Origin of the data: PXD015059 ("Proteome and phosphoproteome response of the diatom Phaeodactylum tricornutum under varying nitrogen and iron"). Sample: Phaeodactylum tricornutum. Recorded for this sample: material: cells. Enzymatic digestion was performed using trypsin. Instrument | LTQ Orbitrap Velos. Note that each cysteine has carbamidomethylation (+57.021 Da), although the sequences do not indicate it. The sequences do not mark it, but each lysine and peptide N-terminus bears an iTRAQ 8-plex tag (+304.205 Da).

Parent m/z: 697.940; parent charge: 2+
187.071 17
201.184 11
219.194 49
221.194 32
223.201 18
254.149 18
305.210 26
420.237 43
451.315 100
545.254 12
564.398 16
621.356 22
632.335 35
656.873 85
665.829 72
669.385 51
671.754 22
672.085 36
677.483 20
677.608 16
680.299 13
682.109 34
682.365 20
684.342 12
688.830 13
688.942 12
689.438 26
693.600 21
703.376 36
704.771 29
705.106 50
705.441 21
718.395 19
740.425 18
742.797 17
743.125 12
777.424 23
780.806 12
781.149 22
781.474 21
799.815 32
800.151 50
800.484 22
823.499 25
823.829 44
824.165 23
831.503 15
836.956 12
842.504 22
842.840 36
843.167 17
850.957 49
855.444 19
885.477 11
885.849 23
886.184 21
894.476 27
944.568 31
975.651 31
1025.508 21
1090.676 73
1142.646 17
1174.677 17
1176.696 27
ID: DANILIK (prob. 95%)
Mods: only the fixed ones
Molecular formula: C49[13C]14H111N15[15N]2O17
Protein's organism: Phaeodactylum tricornutum
Precursor neutral mass: 1393.865 Da
Fragment annotation: 451.315 -> y1, 564.398 -> y2, 677.483 -> y3, 975.651 -> y6, 420.237 -> b1, 718.395 -> b4, 944.568 -> b6, 688.942 -> precursor-H2O++, 305.210 -> intact tag